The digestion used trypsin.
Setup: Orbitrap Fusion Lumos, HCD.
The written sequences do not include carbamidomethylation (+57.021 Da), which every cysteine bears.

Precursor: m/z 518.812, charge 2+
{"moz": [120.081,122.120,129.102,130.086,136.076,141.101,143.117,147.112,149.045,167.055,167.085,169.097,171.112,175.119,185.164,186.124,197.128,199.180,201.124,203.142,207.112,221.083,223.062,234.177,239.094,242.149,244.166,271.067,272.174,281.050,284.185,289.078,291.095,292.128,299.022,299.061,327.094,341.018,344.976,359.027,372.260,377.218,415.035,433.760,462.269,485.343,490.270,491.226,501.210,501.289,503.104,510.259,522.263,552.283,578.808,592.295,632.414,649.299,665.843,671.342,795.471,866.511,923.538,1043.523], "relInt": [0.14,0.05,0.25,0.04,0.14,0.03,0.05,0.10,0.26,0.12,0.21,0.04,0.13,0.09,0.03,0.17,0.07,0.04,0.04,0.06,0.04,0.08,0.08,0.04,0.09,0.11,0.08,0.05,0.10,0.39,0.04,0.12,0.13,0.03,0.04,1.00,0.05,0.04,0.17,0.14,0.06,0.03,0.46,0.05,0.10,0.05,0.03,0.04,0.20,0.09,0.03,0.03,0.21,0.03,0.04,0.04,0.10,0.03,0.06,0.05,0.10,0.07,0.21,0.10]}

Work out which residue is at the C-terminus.
Lysine, i.e. K.

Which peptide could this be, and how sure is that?
IGAYFLKPK [0.99]

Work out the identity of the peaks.
147.112: y1 +K
244.166: y2 +P
372.260: y3 +K
485.343: y4 +L
632.414: y5 +F
795.471: y6 +Y
866.511: y7 +A
433.760: y7²⁺
923.538: y8 +G
462.269: y8²⁺
171.112: b2 +IG
242.149: b3 +A
552.283: b5 +YF
129.102: y1-H2O
130.086: y1-NH3
143.117: a2
292.128: GAY internal
120.081: immonium F
136.076: immonium Y

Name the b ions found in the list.
b2, b3 and b5.

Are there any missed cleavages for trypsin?
The peptide contains none.